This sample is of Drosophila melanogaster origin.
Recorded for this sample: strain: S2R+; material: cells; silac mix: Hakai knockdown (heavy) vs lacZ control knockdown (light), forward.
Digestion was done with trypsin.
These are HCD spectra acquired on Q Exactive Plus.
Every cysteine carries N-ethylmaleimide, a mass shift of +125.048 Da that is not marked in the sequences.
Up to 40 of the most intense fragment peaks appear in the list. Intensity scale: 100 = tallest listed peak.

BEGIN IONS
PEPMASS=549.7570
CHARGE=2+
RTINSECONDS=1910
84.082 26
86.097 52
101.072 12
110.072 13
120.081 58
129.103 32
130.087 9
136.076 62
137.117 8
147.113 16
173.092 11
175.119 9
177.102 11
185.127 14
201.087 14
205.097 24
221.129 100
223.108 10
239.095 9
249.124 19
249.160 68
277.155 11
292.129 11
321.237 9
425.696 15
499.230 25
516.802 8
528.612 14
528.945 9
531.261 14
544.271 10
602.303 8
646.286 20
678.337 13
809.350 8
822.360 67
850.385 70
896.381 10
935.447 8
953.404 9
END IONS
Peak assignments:
  120.081 F immonium
  185.127 y1
  221.129 a2
  249.124 b2
  321.237 y2
  425.696 y6++
  499.230 y7++
  678.337 y4
  850.385 y6
Interpretation: TFGDCEK[+8.0142]R[+10.0083]
Assignment confidence: firm
Chemical formula: C33[13C]12H69N7[15N]6O16S
Matched intensity: 35%
Bonds covered: 5 of 7
Protein match: serine--tRNA ligase (SerRS, Q9VQL1)
Precursor neutral mass: 1097.499 Da
Residues whose order the peaks leave open: G3-D4, C5-E6